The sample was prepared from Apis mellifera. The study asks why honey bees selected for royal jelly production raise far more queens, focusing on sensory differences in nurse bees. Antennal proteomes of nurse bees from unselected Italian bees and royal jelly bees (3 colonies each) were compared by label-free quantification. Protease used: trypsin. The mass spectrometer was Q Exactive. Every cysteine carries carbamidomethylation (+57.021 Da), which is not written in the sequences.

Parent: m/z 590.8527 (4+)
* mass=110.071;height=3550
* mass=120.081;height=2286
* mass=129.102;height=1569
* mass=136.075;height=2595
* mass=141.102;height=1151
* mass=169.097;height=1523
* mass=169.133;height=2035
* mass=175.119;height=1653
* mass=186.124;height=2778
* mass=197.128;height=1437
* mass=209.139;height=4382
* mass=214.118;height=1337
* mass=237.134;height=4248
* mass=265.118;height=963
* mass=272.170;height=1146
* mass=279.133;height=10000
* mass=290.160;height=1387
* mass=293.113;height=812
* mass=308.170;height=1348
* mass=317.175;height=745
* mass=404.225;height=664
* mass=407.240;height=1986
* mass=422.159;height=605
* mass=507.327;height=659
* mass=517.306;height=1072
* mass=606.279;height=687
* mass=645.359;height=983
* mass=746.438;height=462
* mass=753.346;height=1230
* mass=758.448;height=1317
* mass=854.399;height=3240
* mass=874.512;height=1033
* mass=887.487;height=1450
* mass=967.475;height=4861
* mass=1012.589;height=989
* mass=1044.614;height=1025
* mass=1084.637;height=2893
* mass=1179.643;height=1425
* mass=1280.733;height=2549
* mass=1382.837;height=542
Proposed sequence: HVAVPVERPVPVPIKVPVPAPY, 90%
Theoretical neutral mass: 2359.3780 Da; Bond coverage: 6 of 21; From protein: Tetra-peptide repeat homeobox protein 1 (100578625, A0A7M7GBH3); Position in protein: 103-124; Precursor neutral mass: 2359.382 Da; Cleavage: one end was not made by the enzyme
Fragment assignments:
110.07 → imm. H
136.08 → imm. Y
141.10 → int PA-CO
169.10 → int PA
169.13 → int VP-CO
197.13 → int VP
209.14 → a2
237.13 → b2
279.13 → y2
290.16 → b3-H2O
308.17 → b3
407.24 → b4
1084.64 → b10
1280.73 → b12